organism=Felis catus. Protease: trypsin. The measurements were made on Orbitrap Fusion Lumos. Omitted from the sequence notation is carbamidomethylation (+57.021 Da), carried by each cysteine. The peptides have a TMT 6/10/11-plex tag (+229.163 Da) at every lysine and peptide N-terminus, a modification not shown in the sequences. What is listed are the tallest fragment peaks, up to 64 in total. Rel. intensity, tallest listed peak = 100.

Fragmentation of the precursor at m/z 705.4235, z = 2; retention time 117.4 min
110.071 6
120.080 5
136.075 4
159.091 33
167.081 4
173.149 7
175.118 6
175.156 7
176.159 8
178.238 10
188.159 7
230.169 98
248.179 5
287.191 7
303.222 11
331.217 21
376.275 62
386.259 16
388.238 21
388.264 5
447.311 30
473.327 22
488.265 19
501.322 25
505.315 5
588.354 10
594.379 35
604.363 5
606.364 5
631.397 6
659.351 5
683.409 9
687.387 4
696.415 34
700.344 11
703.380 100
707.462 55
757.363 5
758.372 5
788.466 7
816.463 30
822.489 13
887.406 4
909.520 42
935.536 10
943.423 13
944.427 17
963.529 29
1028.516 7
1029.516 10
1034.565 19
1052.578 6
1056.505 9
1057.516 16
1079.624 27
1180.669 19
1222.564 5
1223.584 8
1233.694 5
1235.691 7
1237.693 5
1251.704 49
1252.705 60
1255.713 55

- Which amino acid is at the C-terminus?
  It is lysine (K).

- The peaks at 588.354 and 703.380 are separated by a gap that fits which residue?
  Taking the difference yields 115.026, in agreement with aspartate (D), residue mass 115.027.

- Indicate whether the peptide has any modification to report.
  No, nothing to report.

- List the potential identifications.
  TGISDIFAK, 99%

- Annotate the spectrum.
  b5+ = 703.380, whole tag = 230.169, y1+ = 376.275, y4+ = 707.462, y6+ = 909.520, y3+ = 594.379, precursor-H2O++ = 696.415, y2+ = 447.311, b6+ = 816.463, b7+ = 963.529, y8+ = 1079.624, b3+ = 501.322, a3+ = 473.327, b2+ = 388.238, b1+ = 331.217, b8+ = 1034.565, y5+ = 822.489, a1+ = 303.222, b4+ = 588.354, a7+ = 935.536, a6+ = 788.466, immonium F = 120.080

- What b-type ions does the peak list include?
  b1, b2, b3, b4, b5, b6, b7 and b8.

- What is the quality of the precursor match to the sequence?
  theoretical_mz=705.4239; error=-0.5 ppm.

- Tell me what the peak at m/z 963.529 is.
  The ion b7+ gives the peak at m/z 963.529; it corresponds to the first 7 residues (TGISDIF), charge 1+.